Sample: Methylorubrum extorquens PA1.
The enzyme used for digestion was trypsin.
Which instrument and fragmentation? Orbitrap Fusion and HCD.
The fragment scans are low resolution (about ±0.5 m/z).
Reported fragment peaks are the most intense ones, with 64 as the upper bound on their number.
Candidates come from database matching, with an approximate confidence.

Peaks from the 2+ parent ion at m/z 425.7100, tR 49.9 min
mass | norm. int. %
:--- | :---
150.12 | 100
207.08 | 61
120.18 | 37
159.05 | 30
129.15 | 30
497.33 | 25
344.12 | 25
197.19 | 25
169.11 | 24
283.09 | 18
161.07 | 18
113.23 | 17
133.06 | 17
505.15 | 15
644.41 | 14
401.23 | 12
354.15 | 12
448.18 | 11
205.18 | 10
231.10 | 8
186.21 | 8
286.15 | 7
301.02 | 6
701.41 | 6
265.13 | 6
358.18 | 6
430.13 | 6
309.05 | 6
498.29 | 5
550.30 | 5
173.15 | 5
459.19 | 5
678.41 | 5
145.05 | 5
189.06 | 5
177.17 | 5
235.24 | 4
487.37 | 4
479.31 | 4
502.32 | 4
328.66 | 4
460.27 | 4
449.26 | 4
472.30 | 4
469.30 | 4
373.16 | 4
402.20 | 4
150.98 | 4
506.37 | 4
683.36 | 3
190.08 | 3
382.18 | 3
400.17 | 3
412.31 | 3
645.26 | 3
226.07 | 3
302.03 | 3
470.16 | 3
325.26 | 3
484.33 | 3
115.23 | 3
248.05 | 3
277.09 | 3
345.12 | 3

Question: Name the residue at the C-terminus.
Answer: Methionine [M].

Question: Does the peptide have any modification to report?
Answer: No, none.

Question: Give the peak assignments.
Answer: [(120.18, "Imm-F"), (133.06, "y1-NH3"), (145.05, "a2"), (150.12, "y1"), (173.15, "b2"), (207.08, "y2"), (283.09, "b3-H2O"), (354.15, "y3"), (469.30, "a5"), (479.31, "b5-H2O"), (497.33, "b5"), (498.29, "b5 M+1"), (550.30, "y5"), (644.41, "b6"), (645.26, "b6 M+1"), (678.41, "y6"), (683.36, "b7-H2O"), (701.41, "b7")]

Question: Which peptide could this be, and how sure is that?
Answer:
#1 DGKPVFGM	99%

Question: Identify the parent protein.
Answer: Phosphate-binding protein PstS (pstS, A0A2N9AIF1), residues 341 to 348; it is shared, with other genes numbering 1.